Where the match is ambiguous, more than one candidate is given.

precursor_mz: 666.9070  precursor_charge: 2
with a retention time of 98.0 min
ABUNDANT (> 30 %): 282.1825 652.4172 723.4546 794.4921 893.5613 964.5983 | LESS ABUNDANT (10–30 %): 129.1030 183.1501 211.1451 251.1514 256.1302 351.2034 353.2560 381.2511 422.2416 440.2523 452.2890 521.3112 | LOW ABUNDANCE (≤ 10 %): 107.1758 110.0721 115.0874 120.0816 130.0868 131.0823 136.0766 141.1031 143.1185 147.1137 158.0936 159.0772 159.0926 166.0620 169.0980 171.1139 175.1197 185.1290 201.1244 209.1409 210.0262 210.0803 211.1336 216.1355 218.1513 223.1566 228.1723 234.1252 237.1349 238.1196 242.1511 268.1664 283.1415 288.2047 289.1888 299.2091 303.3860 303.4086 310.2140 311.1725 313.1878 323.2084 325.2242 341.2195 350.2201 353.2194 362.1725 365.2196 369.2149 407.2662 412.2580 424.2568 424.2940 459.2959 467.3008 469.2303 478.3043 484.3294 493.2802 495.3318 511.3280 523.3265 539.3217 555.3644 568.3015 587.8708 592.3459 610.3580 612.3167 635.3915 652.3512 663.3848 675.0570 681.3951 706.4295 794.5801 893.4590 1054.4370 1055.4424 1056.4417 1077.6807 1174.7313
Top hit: SAPLAVAAPAPVLR
Estimated confidence: confident
Also possible: none found
PTMs: none
Precursor error: +5.2 ppm
Bond coverage: 11 of 13
Protein: Ccp84Ae (Ccp84Ae, O97062)
Annotation:
m/z 131.08: a2+
m/z 141.10: int. AP-CO
m/z 143.12: int. AV-CO
m/z 158.09: y1-NH3+
m/z 159.08: b2+
m/z 169.10: int. AP
m/z 171.11: int. AV
m/z 175.12: y1+
m/z 183.15: int. PL-CO
m/z 185.13: int. LA
m/z 211.15: int. PL
m/z 238.12: b3-H2O+
m/z 242.15: int. AVA
m/z 256.13: b3+
m/z 268.17: int. APV
m/z 282.18: int. APL
m/z 288.20: y2+
m/z 310.21: int. PVL
m/z 311.17: int. AAPA
m/z 313.19: int. AVAA
m/z 341.22: a4+
m/z 351.20: b4-H2O+
m/z 353.22: int. APLA
m/z 365.22: int. PAPV
m/z 369.21: b4+
m/z 381.25: int. PLAV
m/z 412.26: a5+
m/z 422.24: b5-H2O+
m/z 440.25: b5+
m/z 452.29: int. PLAVA
m/z 467.30: y4-NH3+
m/z 478.30: int. PAPVL
m/z 484.33: y4+
m/z 511.33: a6+
m/z 521.31: b6-H2O+
m/z 523.33: int. PLAVAA
m/z 539.32: b6+
m/z 555.36: y5+
m/z 587.87: y12++
m/z 592.35: b7-H2O+
m/z 610.36: b7+
m/z 635.39: y6-NH3+
m/z 652.42: y6+
m/z 663.38: b8-H2O+
m/z 681.40: b8+
m/z 706.43: y7-NH3+
m/z 723.45: y7+
m/z 794.49: y8+
m/z 893.56: y9+
m/z 964.60: y10+
m/z 1077.68: y11+
m/z 1174.73: y12+

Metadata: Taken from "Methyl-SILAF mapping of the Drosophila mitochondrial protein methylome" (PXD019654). Organism(s): Drosophila melanogaster. The study maps mitochondrial protein methylation in Drosophila larvae using stable isotope labelling of amino acids in flies (methyl-SILAF) on holidic food. These runs appear to test whether folate species contribute methyl groups to proteins: larvae were fed heavy-labelled serine and total lysates were compared with a background run. Digestion of the proteins employed trypsin. Dissociation method: HCD.